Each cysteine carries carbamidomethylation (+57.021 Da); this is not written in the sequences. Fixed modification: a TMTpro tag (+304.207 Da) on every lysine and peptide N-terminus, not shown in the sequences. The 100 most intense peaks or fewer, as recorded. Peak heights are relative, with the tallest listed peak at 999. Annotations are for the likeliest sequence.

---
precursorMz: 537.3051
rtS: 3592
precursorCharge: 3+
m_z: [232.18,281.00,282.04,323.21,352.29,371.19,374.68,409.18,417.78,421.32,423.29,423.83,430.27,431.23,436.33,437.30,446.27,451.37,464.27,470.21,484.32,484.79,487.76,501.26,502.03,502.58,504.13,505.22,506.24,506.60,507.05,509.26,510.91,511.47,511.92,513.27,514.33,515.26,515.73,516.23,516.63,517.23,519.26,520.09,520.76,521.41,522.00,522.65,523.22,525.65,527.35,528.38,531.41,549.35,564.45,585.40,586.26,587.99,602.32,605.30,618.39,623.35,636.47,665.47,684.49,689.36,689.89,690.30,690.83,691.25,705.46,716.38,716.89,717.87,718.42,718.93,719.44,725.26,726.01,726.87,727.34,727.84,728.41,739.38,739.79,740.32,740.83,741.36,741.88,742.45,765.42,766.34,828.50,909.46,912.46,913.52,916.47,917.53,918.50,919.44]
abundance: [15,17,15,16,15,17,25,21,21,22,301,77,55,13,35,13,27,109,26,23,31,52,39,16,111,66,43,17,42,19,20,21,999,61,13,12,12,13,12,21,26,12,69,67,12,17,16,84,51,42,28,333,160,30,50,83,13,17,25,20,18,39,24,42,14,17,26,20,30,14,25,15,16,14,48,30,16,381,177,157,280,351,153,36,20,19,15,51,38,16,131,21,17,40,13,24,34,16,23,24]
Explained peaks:
  602.32 y5
  423.29 y8 2+ +SGV
  436.33 b1 +M
  549.35 b2 +L
  636.47 b3 +S
  765.42 b4 +E
  909.46 b6 +SG
  585.40 y5-NH3
  522.65 y10-H2O 2+ or y10-NH3 2+
  437.30 b1 M+1
  586.26 y5-NH3 M+1
  766.34 b4 M+1
What it could be:
* MLSESGVTLRGR	99%
PTMs: only the fixed ones; Molecular formula: C61[13C]7H121N19[15N]2O21S; Theoretical neutral mass: 1608.8942 Da; Precursor mass error: -0.5 ppm; Bond coverage: 6 of 11; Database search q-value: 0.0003; Observed mass: 1608.893 Da; Order taken from the database: S5-G6, T8-R12

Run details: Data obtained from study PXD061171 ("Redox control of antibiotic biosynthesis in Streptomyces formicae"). The sample analysed here came from Streptomyces formicae. Conditions of this sample: material: whole-cell biomass; medium: SFM agar; time: 5 days growth. Proteins were proteolysed with trypsin. The instrument in this experiment was Orbitrap Eclipse; ions were fragmented by CID. Fragment masses are of low resolution, good to about 0.5 m/z.